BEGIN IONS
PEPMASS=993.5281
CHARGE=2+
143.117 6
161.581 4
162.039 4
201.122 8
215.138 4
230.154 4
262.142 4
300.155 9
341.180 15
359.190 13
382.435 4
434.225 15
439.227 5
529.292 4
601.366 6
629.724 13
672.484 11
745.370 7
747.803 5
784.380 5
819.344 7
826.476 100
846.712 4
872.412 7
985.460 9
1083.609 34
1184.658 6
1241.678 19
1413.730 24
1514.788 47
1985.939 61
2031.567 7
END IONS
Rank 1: VTGTITD(cam)GTGSLPGANVQIK (prob. 0.40)
Labelled peaks: 826.476 y8, 1514.788 y15, 1083.609 y11, 1413.730 y14, 1241.678 y13, 341.180 b4-18, 359.190 b4, 201.122 b2, 745.370 b7, 1184.658 y12, 601.366 y5, 784.380 b8-18, 439.227 internal PGANV, 215.138 internal TI

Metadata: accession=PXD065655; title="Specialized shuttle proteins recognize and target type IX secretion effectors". Organism(s): Flavobacterium johnsoniae. The peptides result from digestion with trypsin. MS used: Q Exactive Plus. The peak lists were processed by MaxQuant, which moves fragments of known charge to their 1+ m/z.